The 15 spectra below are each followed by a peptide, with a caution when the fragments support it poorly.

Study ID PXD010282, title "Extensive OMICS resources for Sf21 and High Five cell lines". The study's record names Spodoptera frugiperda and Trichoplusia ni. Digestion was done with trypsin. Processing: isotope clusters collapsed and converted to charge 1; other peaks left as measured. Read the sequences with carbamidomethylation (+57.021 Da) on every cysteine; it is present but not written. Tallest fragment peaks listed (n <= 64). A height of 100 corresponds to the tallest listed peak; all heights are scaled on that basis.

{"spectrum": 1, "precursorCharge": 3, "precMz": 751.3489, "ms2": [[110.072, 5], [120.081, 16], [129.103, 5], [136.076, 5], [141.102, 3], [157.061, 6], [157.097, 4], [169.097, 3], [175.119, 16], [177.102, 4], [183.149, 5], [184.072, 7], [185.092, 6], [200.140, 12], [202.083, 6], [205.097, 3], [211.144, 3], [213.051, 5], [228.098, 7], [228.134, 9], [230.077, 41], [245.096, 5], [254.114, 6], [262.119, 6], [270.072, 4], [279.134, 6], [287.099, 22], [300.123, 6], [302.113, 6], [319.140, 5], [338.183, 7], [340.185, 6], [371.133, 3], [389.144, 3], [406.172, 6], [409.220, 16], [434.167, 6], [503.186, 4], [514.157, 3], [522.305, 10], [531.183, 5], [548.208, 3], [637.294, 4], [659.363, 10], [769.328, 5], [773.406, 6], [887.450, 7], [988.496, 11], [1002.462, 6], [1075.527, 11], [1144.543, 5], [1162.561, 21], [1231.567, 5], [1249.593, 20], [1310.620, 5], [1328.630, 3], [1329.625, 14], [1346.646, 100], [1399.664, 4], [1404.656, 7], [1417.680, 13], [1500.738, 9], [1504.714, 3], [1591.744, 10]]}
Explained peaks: 110.072 [Imm-H], 120.081 [Imm-F], 136.076 [Imm-Y], 141.102 [internal AP-CO], 157.097 [internal PS-CO], 169.097 [internal AP], 175.119 [y1], 177.102 [internal GF-CO], 185.092 [internal PS], 200.140 [internal NI-CO], 202.083 [a2], 205.097 [internal GF], 213.051 [b2-NH3], 228.134 [internal NI], 230.077 [b2], 262.119 [internal FN], 270.072 [b3-NH3], 287.099 [b3], 319.140 [internal GFN], 338.183 [y2], 406.172 [a4], 409.220 [y3], 434.167 [b4], 522.305 [y4], 531.183 [b5-NH3], 548.208 [b5], 659.363 [y5], 773.406 [y6], 887.450 [y7], 988.496 [y8], 1075.527 [y9], 1144.543 [y10-H2O], 1162.561 [y10], 1249.593 [y11], 1328.630 [y12-H2O], 1329.625 [y12-NH3], 1346.646 [y12], 1399.664 [y13-H2O], 1417.680 [y13], 1504.714 [y14], 1591.744 [y15]
What it could be:
- NDGFNISSAPSSSTNNHLAYR - 0.99

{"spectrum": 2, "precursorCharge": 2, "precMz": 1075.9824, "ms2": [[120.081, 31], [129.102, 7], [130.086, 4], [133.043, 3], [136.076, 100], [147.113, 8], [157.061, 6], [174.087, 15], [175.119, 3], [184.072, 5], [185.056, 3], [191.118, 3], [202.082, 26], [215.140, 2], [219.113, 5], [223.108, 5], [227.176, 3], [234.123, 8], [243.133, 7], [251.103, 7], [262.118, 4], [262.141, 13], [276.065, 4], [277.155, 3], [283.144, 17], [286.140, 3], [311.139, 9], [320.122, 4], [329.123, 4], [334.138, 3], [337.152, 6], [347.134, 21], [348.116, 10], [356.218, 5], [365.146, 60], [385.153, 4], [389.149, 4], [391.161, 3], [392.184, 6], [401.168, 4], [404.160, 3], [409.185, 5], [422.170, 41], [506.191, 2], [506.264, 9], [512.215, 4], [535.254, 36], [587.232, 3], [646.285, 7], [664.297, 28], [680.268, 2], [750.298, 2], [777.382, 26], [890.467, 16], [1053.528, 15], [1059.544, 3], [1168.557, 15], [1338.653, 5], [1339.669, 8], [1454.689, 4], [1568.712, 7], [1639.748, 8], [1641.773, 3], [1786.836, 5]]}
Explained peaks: 120.081 [Imm-F], 129.102 [y1-H2O], 130.086 [y1-NH3], 133.043 [Imm-C(cam)], 136.076 [Imm-Y], 147.113 [y1], 174.087 [a2], 184.072 [b2-H2O], 185.056 [b2-NH3], 191.118 [internal FA-CO], 202.082 [b2], 215.140 [internal LE-CO], 219.113 [internal FA], 223.108 [internal SY-CO], 227.176 [internal LL], 243.133 [internal LE], 251.103 [internal SY], 262.141 [y2], 276.065 [internal CD], 277.155 [internal YL], 283.144 [internal YF-CO], 286.140 [internal DGL], 311.139 [internal YF], 334.138 [internal FAD], 337.152 [a3], 347.134 [b3-H2O], 348.116 [b3-NH3], 356.218 [internal LLE], 365.146 [b3], 389.149 [internal LCD], 392.184 [internal LDY], 401.168 [internal DDGL], 404.160 [y3-H2O], 422.170 [y3], 512.215 [b4], 535.254 [y4], 646.285 [y5-H2O], 664.297 [y5], 680.268 [b6-H2O], 777.382 [y6], 890.467 [y7], 1053.528 [y8], 1168.557 [y9], 1338.653 [y11], 1568.712 [y13], 1639.748 [y14], 1786.836 [y15]
What it could be:
- NSYFADDGLDYLLELCDK - 0.99

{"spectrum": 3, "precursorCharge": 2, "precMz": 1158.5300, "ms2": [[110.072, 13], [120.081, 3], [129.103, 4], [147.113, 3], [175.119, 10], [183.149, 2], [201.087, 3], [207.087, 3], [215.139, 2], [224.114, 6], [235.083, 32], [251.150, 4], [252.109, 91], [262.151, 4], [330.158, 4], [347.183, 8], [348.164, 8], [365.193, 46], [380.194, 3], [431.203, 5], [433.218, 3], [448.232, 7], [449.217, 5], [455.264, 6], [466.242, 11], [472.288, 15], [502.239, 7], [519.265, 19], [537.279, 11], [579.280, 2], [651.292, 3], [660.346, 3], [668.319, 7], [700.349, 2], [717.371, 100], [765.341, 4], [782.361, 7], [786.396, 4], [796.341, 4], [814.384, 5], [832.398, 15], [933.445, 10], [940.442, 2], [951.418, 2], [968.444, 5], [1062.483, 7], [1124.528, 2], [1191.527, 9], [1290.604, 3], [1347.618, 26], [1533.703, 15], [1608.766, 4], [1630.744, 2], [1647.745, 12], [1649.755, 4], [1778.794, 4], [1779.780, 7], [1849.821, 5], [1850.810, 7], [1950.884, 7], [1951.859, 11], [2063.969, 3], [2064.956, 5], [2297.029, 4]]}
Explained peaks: 110.072 [Imm-H], 175.119 [y1], 215.139 [internal LT], 224.114 [a2], 235.083 [b2-NH3], 251.150 [internal HL], 252.109 [b2], 347.183 [b3-H2O], 348.164 [b3-NH3], 365.193 [b3], 448.232 [b4-H2O], 449.217 [b4-NH3], 466.242 [b4], 519.265 [b5-H2O], 537.279 [b5], 651.292 [b6-NH3], 668.319 [b6], 765.341 [b7-NH3], 782.361 [b7], 940.442 [a8], 951.418 [b8-NH3], 968.444 [b8], 1124.528 [b10], 1779.780 [y16], 1850.810 [y17], 1951.859 [y18], 2064.956 [y19]
What it could be:
- NHLTAMNWGVEDTSGGM(ox)PLNR - 0.90

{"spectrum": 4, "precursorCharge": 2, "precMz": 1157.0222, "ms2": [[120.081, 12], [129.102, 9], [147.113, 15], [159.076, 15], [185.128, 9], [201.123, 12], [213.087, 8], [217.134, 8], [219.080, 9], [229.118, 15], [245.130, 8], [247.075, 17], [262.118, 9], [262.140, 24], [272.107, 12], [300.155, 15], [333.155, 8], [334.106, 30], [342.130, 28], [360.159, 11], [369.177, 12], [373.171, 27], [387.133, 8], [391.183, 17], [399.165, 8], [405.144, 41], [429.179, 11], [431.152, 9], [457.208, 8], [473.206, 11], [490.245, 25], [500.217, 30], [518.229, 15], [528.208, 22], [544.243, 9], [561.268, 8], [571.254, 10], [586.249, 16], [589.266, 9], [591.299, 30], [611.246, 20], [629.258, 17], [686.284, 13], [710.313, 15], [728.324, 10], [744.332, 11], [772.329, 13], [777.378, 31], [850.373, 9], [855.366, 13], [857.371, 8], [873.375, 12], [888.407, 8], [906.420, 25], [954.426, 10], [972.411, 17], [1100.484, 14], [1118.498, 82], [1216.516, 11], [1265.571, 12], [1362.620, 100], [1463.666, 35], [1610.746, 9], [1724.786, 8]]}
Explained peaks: 120.081 [Imm-F], 129.102 [y1-H2O], 147.113 [y1], 159.076 [b2], 185.128 [internal LA], 201.123 [internal TV], 213.087 [internal PD], 217.134 [internal PF-CO], 219.080 [internal SM], 229.118 [internal DL], 245.130 [internal PF], 247.075 [internal MD], 262.118 [internal NF], 262.140 [y2], 272.107 [b3-H2O], 300.155 [internal DLA], 333.155 [internal ANF], 334.106 [internal SMD], 342.130 [internal PDE], 360.159 [internal MDL], 373.171 [y3-H2O], 387.133 [b4-H2O], 391.183 [y3], 405.144 [b4], 457.208 [internal PFPD], 500.217 [b5-H2O], 518.229 [b5], 528.208 [internal PDEW], 561.268 [a6], 571.254 [b6-H2O], 586.249 [internal PFPDE], 589.266 [b6], 591.299 [y5], 629.258 [internal PDEWT], 686.284 [b7-NH3], 728.324 [internal PDEWTV], 772.329 [internal PFPDEW], 777.378 [y6], 850.373 [b8], 888.407 [y7-H2O], 906.420 [y7], 1100.484 [y9-H2O], 1118.498 [y9], 1265.571 [y10], 1362.620 [y11], 1463.666 [y12], 1610.746 [y13], 1724.786 [y14]
What it could be:
- ASMDLANFTPFPDEWTVEDK - 0.99

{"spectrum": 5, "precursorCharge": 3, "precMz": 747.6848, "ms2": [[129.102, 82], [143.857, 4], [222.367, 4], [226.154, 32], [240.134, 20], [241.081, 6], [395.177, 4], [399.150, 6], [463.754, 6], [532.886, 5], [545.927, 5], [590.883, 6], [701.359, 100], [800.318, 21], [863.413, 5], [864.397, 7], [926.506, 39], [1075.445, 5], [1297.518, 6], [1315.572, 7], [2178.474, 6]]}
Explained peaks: 226.154 [internal KP], 241.081 [b2-H2O], 463.754 [y9^2], 701.359 [y7], 863.413 [y18^2], 926.506 [y9], 1297.518 [b13-H2O]
What it could be:
- EEEKPANGSNGSDPKPGPSTSR - 0.60

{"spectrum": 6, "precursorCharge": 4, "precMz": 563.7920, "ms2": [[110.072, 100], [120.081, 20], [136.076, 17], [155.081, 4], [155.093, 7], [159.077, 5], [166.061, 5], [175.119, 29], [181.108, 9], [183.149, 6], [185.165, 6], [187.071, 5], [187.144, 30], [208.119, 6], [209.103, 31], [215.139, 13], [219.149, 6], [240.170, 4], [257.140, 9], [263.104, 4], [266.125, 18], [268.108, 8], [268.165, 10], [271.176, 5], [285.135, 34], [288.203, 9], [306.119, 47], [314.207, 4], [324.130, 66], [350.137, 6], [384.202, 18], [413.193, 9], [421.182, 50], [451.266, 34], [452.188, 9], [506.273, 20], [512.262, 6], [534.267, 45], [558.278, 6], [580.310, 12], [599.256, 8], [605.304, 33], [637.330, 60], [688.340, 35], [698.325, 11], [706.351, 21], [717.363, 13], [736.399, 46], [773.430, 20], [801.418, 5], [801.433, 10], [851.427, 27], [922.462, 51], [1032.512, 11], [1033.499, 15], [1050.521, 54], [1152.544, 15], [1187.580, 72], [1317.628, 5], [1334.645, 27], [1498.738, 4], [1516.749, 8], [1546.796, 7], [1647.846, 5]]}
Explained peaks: 110.072 [Imm-H], 120.081 [Imm-F], 136.076 [Imm-Y], 159.077 [internal AD-CO], 175.119 [y1], 181.108 [a2], 187.071 [internal AD], 187.144 [internal TI-CO], 209.103 [b2], 215.139 [internal TI], 257.140 [internal FH-CO], 266.125 [internal HQ], 271.176 [y2-NH3], 285.135 [internal FH], 288.203 [y2], 306.119 [b3-H2O], 314.207 [internal TIV], 324.130 [b3], 350.137 [internal GEY], 384.202 [internal VFH], 413.193 [internal FHQ], 421.182 [b4], 451.266 [y3], 452.188 [internal HQAD], 506.273 [a5], 512.262 [internal VFHQ], 534.267 [b5], 580.310 [y4], 605.304 [b6], 637.330 [y5], 688.340 [b7-H2O], 706.351 [b7], 717.363 [y12^2], 736.399 [y6], 801.418 [b8-H2O], 851.427 [y7], 922.462 [y8], 1032.512 [y9-H2O], 1033.499 [y9-NH3], 1050.521 [y9], 1187.580 [y10], 1317.628 [y11-NH3], 1334.645 [y11], 1498.738 [b14-H2O], 1516.749 [b14], 1546.796 [y13], 1647.846 [y14]
What it could be:
- HADPLATIVFHQADVGEYIR - 0.99

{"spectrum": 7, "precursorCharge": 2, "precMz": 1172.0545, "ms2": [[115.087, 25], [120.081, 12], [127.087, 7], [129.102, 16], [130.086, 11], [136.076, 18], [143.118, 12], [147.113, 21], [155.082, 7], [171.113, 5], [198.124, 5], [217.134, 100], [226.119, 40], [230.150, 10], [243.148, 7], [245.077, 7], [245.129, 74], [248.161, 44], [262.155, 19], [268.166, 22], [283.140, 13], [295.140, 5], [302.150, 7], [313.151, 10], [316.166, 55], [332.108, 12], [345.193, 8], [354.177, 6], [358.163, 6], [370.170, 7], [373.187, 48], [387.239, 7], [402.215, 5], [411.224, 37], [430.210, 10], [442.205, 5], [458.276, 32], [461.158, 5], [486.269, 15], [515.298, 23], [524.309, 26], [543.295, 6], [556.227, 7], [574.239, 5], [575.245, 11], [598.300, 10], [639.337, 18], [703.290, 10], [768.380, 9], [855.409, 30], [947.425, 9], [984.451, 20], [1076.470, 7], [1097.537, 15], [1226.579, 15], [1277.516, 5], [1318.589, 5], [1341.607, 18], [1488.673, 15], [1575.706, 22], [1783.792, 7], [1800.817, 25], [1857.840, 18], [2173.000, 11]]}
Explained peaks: 120.081 [Imm-F], 127.087 [internal GP-CO], 129.102 [y1-H2O], 130.086 [y1-NH3], 136.076 [Imm-Y], 143.118 [a2], 147.113 [y1], 155.082 [internal GP], 171.113 [b2], 198.124 [internal PQ-CO], 217.134 [internal PF-CO], 226.119 [internal PQ], 230.150 [y2-H2O], 245.077 [internal DE], 245.129 [internal PF], 248.161 [y2], 268.166 [b3], 283.140 [internal GPQ], 295.140 [internal PQS-H2O], 313.151 [internal PQS], 316.166 [internal PFA], 332.108 [internal SED], 354.177 [internal AGPQ], 358.163 [internal DEL], 370.170 [internal GPQS], 373.187 [internal PFAG], 411.224 [y3], 458.276 [a5], 486.269 [b5], 515.298 [a6], 524.309 [y4], 543.295 [b6], 575.245 [internal PQSFD], 598.300 [internal PFAGPQ], 639.337 [y5], 768.380 [y6], 855.409 [y7], 984.451 [y8], 1097.537 [y9], 1226.579 [y10], 1341.607 [y11], 1783.792 [y15-NH3], 1800.817 [y15], 1857.840 [y16], 2173.000 [y19]
What it could be:
- GLPFAGPQSFDELESEDLYTK - 0.99

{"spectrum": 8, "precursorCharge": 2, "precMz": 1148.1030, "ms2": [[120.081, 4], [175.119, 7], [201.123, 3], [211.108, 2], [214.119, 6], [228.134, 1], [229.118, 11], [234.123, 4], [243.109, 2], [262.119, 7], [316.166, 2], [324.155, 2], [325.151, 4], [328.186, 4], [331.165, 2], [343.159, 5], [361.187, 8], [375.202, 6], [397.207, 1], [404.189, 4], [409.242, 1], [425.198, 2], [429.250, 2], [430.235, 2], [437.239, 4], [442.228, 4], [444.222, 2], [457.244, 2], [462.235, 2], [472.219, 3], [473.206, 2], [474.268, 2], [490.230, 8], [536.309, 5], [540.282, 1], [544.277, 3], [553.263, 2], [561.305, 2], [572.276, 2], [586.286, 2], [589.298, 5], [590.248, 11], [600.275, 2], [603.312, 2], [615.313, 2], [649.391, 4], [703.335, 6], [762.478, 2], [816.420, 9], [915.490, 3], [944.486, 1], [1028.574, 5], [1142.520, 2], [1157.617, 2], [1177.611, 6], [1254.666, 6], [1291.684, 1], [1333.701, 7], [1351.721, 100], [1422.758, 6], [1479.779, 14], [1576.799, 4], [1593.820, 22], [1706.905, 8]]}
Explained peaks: 120.081 [Imm-F], 175.119 [y1], 201.123 [a2], 211.108 [b2-H2O], 214.119 [internal VN], 228.134 [internal IN], 229.118 [b2], 234.123 [internal NF-CO], 243.109 [internal NGA], 262.119 [internal NF], 324.155 [internal PPE], 325.151 [internal EVN-H2O], 328.186 [b3], 343.159 [internal EVN], 361.187 [internal VNF], 375.202 [internal NFI], 404.189 [y3], 425.198 [b4-NH3], 437.239 [internal PPEL], 442.228 [b4], 474.268 [internal VNFI], 490.230 [internal EVNF], 536.309 [internal PPELV], 561.305 [a5], 572.276 [b5-NH3], 589.298 [b5], 590.248 [y5], 649.391 [internal PPELVL], 703.335 [y6], 816.420 [b7], 915.490 [y8], 944.486 [b9], 1028.574 [y9], 1157.617 [y10], 1254.666 [y11], 1333.701 [y12-H2O], 1351.721 [y12], 1422.758 [y13], 1479.779 [b14], 1576.799 [y15-NH3], 1593.820 [y15], 1706.905 [y16]
What it could be:
- VEVNFINGAPPELVLLGENDR - 0.99

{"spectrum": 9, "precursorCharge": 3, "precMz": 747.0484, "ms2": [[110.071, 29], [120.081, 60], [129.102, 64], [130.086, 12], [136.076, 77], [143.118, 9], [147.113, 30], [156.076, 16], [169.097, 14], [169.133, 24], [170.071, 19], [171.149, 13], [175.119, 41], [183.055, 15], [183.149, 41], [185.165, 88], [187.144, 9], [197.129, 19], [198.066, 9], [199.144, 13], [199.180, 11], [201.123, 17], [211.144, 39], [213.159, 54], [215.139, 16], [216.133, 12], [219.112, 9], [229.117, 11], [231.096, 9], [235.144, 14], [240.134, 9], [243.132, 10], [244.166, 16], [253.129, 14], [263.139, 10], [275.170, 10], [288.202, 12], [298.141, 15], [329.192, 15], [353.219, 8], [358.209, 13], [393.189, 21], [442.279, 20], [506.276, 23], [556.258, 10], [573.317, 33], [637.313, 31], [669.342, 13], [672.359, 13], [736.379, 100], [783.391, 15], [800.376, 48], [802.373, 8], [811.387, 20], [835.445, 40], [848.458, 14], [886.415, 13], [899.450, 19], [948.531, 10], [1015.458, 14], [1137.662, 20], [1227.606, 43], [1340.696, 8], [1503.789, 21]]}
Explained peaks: 136.076 [Imm-Y], 175.119 [y1], 185.165 [a2], 213.159 [b2], 329.192 [y3-CH4SO], 393.189 [y3], 442.279 [y4-CH4SO], 506.276 [y4], 556.258 [internal PVTEE], 573.317 [y5-CH4SO], 637.313 [y5], 669.342 [internal PVTEEL], 672.359 [b6], 736.379 [y6-CH4SO], 800.376 [y6], 835.445 [y7-CH4SO], 848.458 [y14^2], 899.450 [y7], 948.531 [y8-CH4SO], 1227.606 [b11], 1340.696 [b12], 1503.789 [y13-CH4SO]
What it could be:
- VLEDSKPVTEELVYMLAM(ox)R - 0.99

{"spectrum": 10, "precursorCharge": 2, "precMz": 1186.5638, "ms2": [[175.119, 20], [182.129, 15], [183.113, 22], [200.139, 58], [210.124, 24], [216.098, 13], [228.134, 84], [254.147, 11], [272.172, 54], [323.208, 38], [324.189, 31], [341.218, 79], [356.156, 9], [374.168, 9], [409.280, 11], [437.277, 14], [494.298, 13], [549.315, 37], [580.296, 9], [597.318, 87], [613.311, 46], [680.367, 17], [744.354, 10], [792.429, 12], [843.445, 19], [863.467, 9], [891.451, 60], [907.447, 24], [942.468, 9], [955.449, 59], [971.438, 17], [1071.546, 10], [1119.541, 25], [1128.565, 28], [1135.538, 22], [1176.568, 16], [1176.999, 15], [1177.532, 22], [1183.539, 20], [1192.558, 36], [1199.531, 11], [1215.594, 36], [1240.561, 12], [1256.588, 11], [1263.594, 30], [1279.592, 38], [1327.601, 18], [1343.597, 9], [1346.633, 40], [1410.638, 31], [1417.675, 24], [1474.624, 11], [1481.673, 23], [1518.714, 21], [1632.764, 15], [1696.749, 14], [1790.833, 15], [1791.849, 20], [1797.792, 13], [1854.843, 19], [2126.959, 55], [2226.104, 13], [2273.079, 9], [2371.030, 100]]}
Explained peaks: 175.119 [y1], 200.139 [a2], 210.124 [b2-H2O], 216.098 [internal TN], 228.134 [b2], 272.172 [y2], 323.208 [b3-H2O], 324.189 [b3-NH3], 341.218 [b3], 374.168 [internal GTNT], 437.277 [b4-NH3], 494.298 [b5-NH3], 580.296 [y5-NH3], 597.318 [y5], 744.354 [y6], 891.451 [y8-CH4SO], 955.449 [y8], 1119.541 [y10-CH4SO], 1176.568 [y11-CH4SO], 1183.539 [y10], 1240.561 [y11], 1263.594 [y12-CH4SO], 1327.601 [y12], 1410.638 [y13-CH4SO], 1417.675 [b14], 1474.624 [y13], 1481.673 [y14-CH4SO], 1854.843 [b18-H2O]
What it could be:
- QVLLGTNTAM(ox)SGPMPNM(ox)PPMPR - 0.80
- QVLLGTNTAM(ox)SGPMPNMPPM(ox)PR - 0.15

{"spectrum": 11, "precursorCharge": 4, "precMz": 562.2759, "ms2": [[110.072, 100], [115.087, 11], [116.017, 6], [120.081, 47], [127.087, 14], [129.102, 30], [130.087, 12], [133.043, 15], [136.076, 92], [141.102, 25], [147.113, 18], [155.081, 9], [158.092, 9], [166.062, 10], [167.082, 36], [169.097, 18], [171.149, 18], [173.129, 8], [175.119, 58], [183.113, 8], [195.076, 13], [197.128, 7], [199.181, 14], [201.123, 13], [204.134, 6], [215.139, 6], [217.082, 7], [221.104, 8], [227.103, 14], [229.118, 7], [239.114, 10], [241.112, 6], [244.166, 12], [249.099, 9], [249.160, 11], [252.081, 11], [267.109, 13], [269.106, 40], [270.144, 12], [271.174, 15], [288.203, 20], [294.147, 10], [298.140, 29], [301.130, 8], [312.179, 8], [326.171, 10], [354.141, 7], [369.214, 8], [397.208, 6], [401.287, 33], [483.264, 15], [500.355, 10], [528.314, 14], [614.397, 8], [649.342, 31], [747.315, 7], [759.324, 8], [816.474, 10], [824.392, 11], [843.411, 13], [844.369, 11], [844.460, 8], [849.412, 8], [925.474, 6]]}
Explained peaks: 110.072 [Imm-H], 133.043 [Imm-C(cam)], 158.092 [y1-NH3], 175.119 [y1], 241.112 [a2], 269.106 [b2], 271.174 [y2-NH3], 288.203 [y2], 354.141 [internal HTD], 401.287 [y3], 500.355 [y4], 614.397 [y5]
What it could be:
- MHTDLAAHLHTDECNVLIR - 0.90

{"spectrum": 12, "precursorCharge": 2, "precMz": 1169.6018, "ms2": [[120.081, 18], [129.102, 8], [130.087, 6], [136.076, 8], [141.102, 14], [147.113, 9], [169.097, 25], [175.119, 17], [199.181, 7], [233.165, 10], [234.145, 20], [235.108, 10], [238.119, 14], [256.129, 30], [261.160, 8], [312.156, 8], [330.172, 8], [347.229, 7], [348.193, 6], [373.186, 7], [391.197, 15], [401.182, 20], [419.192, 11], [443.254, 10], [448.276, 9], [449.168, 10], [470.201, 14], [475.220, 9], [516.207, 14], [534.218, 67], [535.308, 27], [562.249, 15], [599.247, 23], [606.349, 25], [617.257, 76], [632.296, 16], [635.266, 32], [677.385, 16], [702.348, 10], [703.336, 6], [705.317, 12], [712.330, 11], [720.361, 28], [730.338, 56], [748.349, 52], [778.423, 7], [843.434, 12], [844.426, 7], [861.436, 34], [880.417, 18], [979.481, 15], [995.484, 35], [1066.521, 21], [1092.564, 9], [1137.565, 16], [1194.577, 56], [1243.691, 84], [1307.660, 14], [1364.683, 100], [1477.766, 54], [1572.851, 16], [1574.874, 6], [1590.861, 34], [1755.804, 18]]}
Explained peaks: 129.102 [y1-H2O], 130.087 [y1-NH3], 136.076 [Imm-Y], 141.102 [a2], 147.113 [y1], 169.097 [b2], 234.145 [y2], 238.119 [b3-H2O], 256.129 [b3], 347.229 [y3], 391.197 [a4], 401.182 [b4-H2O], 419.192 [b4], 448.276 [y4], 516.207 [b5-H2O], 534.218 [b5], 535.308 [y5], 606.349 [y6], 617.257 [b6-H2O], 635.266 [b6], 677.385 [y7], 720.361 [a7], 730.338 [b7-H2O], 748.349 [b7], 778.423 [y8], 861.436 [b8], 995.484 [y10], 1066.521 [y11], 1137.565 [y12], 1194.577 [y13], 1307.660 [y14], 1364.683 [y15], 1477.766 [y16], 1572.851 [y17-H2O], 1590.861 [y17]
What it could be:
- PASYDTIIIGLGAAGCTAASTLSK - 0.98

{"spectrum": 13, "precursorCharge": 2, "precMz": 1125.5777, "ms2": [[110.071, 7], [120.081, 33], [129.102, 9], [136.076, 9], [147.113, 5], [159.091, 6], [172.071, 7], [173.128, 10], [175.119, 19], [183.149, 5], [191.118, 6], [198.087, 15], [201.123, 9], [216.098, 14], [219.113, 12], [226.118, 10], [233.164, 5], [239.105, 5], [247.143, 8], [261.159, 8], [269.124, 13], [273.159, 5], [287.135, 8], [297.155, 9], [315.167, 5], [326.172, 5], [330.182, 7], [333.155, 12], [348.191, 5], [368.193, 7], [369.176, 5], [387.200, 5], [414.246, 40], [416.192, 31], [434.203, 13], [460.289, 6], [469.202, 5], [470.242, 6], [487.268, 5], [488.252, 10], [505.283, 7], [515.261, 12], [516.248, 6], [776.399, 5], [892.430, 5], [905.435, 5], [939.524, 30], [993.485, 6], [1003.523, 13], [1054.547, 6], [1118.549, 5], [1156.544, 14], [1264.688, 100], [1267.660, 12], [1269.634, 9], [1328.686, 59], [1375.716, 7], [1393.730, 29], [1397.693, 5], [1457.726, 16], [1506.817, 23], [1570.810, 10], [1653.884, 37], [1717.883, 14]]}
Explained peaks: 120.081 [Imm-F], 175.119 [y1], 191.118 [a2], 219.113 [b2], 269.124 [internal ANT-H2O], 287.135 [internal ANT], 297.155 [internal NTV-H2O], 315.167 [internal NTV], 326.172 [internal PID], 330.182 [internal TVF-H2O], 333.155 [b3], 348.191 [internal TVF], 414.246 [y4], 416.192 [b4-H2O], 434.203 [b4], 515.261 [b5-H2O], 516.248 [b5-NH3], 776.399 [b7-NH3], 905.435 [b8-NH3], 939.524 [y9-CH4SO], 1003.523 [y9], 1054.547 [y10-CH4SO], 1118.549 [y10], 1264.688 [y12-CH4SO], 1328.686 [y12], 1393.730 [y13-CH4SO], 1457.726 [y13], 1506.817 [y14-CH4SO], 1570.810 [y14], 1653.884 [y15-CH4SO], 1717.883 [y15]
What it could be:
- FANTVFLEPIDSIEM(ox)IPAAR - 0.99

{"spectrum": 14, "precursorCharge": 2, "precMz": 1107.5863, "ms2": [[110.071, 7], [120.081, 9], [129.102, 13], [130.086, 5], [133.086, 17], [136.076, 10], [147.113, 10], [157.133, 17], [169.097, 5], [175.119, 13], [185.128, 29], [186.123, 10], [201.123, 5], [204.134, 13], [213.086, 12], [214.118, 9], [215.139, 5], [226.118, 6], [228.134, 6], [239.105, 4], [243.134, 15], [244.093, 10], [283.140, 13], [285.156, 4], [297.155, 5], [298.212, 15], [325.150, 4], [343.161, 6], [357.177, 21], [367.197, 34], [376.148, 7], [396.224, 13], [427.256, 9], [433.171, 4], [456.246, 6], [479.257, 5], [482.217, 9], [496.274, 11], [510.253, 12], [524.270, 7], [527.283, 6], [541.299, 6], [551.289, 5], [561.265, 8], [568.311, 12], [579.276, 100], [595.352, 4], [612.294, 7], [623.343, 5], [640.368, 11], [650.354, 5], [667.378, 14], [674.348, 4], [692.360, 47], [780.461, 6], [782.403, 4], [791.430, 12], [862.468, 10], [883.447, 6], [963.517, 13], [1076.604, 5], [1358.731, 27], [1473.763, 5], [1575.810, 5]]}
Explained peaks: 129.102 [y1-H2O], 130.086 [y1-NH3], 136.076 [Imm-Y], 147.113 [y1], 157.133 [a2], 169.097 [internal PA], 185.128 [b2], 186.123 [y2-H2O], 201.123 [internal VT], 204.134 [y2], 213.086 [internal DP], 214.118 [internal NV], 215.139 [internal IT], 228.134 [internal NI], 243.134 [internal LE], 244.093 [internal EN], 283.140 [internal PAN], 298.212 [b3], 325.150 [internal ENV-H2O], 343.161 [internal ENV], 357.177 [internal LEN], 367.197 [y3], 376.148 [internal PDY], 396.224 [internal PANI], 427.256 [b4], 433.171 [internal PDYG], 456.246 [internal LENV], 524.270 [b5-NH3], 541.299 [b5], 561.265 [y5-H2O], 568.311 [internal PANITA], 579.276 [y5], 623.343 [b6-NH3], 640.368 [b6], 674.348 [y6-H2O], 692.360 [y6], 791.430 [y7], 862.468 [y8], 963.517 [y9], 1076.604 [y10], 1358.731 [y13], 1473.763 [y14]
What it could be:
- AILENVTDPANITAVLPDYGK - 0.99

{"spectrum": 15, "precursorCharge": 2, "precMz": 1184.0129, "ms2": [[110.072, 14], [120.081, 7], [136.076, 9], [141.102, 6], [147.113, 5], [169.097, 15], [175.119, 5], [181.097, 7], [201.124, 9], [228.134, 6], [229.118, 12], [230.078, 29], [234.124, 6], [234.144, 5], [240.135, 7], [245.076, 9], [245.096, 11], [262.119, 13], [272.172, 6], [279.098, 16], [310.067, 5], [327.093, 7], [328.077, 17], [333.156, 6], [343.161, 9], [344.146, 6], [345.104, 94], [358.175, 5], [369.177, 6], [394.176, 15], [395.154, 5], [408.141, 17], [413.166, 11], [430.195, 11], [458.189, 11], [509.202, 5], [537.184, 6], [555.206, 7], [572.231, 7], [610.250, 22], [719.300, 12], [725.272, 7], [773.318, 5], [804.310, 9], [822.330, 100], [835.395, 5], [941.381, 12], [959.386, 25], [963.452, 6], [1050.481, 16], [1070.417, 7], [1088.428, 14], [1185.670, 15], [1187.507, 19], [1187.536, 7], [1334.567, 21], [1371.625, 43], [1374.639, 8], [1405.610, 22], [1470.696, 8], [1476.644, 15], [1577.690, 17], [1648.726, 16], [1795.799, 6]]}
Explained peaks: 110.072 [Imm-H], 120.081 [Imm-F], 147.113 [y1], 201.124 [internal DI-CO], 228.134 [internal IN], 229.118 [internal DI], 230.078 [b2], 234.124 [internal NF-CO], 234.144 [y2], 262.119 [internal NF], 327.093 [b3-H2O], 328.077 [b3-NH3], 333.156 [internal NFA], 343.161 [internal NDI], 345.104 [b3], 394.176 [y3], 430.195 [a4], 458.189 [b4], 509.202 [y4], 555.206 [b5-NH3], 572.231 [b5], 610.250 [y5], 719.300 [b6], 725.272 [y6], 822.330 [y7], 941.381 [y8-H2O], 959.386 [y8], 1070.417 [y9-H2O], 1088.428 [y9], 1187.507 [y10], 1334.567 [y11], 1405.610 [y12], 1476.644 [y13], 1577.690 [y14], 1648.726 [y15], 1795.799 [y16]
What it could be:
- DNDINFATAAFVEHPDTDCSK - 0.99